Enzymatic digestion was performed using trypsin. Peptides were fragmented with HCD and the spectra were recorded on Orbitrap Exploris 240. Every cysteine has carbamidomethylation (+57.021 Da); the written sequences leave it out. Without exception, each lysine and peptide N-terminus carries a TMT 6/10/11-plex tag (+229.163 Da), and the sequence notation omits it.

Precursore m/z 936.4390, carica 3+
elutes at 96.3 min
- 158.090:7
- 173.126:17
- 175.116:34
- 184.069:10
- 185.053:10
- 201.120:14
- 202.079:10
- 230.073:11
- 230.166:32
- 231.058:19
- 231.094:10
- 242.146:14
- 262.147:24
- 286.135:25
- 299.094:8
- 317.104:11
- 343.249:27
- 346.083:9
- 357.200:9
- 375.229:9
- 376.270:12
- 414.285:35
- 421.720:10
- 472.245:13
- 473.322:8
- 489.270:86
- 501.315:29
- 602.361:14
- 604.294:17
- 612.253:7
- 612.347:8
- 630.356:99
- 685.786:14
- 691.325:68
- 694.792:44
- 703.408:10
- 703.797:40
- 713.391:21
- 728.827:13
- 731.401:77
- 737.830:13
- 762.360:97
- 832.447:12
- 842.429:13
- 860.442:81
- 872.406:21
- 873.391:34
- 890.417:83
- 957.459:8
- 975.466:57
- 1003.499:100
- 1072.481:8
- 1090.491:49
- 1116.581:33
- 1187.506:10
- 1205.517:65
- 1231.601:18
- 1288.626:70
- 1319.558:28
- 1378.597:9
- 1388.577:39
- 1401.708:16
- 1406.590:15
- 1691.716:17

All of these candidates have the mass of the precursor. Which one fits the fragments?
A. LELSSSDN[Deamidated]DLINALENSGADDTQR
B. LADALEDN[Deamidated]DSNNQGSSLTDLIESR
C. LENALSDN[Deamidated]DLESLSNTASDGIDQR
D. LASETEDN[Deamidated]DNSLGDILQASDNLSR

D: LASETEDN[Deamidated]DNSLGDILQASDNLSR. Per candidate, the matched b and y ions number 3 for A, 4 for B, 2 for C and 24 for D.

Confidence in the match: 99%
Assigned peaks: 1003.50 = y(9), 630.36 = b(4), 762.36 = y(7), 489.27 = y(4), 890.42 = y(8), 860.44 = b(6), 731.40 = b(5), 1288.63 = y(12), 691.33 = y(6), 1205.52 = b(9), 975.47 = b(7), 1090.49 = b(8), 1388.58 = b(11)-H2O, 414.29 = b(2), 175.12 = y(1), 873.39 = y(8)-NH3, 1116.58 = y(10), 230.17 = intact tag, 501.32 = b(3), 1319.56 = b(10), 343.25 = b(1), 286.14 = int LGD, 262.15 = y(2), 872.41 = y(8)-H2O, 713.39 = b(5)-H2O, 231.06 = int DN[Deamidated], 1231.60 = y(11), 604.29 = y(5), 1691.72 = b(14), 173.13 = int SL-CO, 1401.71 = y(13), 1406.59 = b(11), 242.15 = int LQ, 602.36 = a(4), 201.12 = int SL, 842.43 = b(6)-H2O, 472.25 = y(4)-NH3, 832.45 = a(6), 230.07 = int DN, 317.10 = int DNS, 1187.51 = b(9)-H2O, 202.08 = int NS, 184.07 = int NS-H2O, 231.09 = int ET, 703.41 = a(5), 1378.60 = a(11), 346.08 = int DN[Deamidated]D, 375.23 = y(3), 957.46 = b(7)-H2O, 299.09 = int DNS-H2O, 1072.48 = b(8)-H2O, 473.32 = a(3), 612.35 = b(4)-H2O, 158.09 = y(1)-NH3